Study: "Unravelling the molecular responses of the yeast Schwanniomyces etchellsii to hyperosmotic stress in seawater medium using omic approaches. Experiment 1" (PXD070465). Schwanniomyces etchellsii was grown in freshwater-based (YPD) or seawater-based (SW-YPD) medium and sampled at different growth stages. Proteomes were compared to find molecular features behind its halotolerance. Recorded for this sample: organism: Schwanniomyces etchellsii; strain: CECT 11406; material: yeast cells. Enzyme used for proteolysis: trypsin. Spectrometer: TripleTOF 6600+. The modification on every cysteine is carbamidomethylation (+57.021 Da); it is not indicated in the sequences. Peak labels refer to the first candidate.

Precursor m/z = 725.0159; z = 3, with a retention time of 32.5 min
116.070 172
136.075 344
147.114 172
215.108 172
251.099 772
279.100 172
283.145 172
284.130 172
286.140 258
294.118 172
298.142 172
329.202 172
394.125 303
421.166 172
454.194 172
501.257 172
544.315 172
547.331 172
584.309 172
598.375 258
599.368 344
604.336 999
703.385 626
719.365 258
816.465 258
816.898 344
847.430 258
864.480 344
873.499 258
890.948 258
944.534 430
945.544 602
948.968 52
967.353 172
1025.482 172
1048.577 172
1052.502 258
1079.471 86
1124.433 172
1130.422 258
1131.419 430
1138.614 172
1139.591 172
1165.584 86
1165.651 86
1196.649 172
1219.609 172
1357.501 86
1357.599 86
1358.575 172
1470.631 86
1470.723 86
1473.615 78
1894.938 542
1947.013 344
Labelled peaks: 604.336 (y_6+), 251.099 (a_2+), 703.385 (y_7+), 1894.938 (y_17+), 944.534 (y_10+), 136.075 (imm Y), 394.125 (b_3+), 286.140 (internal-VGE), 873.499 (y_9+), 1130.422 (b_8+), 116.070 (y_2-NH3++), 147.114 (y_1+), 279.100 (b_2+), 967.353 (b_7+), 1470.631 (b_12+)
Call: DYDLYCHYVAGLVGEGLTK (confidence 99%)
Modifications: only the fixed ones
Backbone bonds with an ion: 9 of 18
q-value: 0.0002
Residues the ladder does not order: D1-Y2, L4-H7, G11-L12, G14-T18